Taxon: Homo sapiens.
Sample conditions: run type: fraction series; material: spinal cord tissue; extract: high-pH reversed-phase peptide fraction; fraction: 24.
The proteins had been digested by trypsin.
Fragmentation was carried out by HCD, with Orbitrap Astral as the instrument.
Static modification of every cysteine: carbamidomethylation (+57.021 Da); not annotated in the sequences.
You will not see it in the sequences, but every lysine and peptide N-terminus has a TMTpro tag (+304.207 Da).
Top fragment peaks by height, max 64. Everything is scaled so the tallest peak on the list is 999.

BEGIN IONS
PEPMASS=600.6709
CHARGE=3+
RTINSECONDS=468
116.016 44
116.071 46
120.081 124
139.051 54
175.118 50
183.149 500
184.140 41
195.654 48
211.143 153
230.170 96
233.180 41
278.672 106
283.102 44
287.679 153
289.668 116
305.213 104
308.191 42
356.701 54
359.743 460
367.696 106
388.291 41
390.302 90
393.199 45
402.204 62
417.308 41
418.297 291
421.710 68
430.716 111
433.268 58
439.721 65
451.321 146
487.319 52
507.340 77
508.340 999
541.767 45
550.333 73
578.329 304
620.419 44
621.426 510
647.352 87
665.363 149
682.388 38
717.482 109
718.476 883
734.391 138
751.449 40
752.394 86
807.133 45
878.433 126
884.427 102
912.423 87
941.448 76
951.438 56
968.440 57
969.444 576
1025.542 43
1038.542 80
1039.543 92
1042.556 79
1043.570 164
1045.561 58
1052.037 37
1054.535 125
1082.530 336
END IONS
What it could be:
- LCSSCGLPLGK (99%)
Modified residues: only the fixed ones; Calculated mass: 1798.9931 Da; Precursor error: -1.2 ppm; Bond coverage: 10 of 10; Observed mass: 1798.991 Da
Ion assignments: 183.149 internal-LP-CO | 211.143 internal-LP | 305.213 intact tag | 359.743 y4 2+ | 390.302 a1 | 418.297 b1 | 451.321 y1 | 508.340 y2 | 550.333 a2 | 578.329 b2 | 621.426 y3 | 647.352 b3-H2O | 665.363 b3 | 718.476 y4 | 734.391 b4-H2O | 752.394 b4 | 884.427 a5 | 912.423 b5 | 941.448 a6 | 951.438 b6-H2O | 969.444 b6 | 1054.535 a7 | 1082.530 b7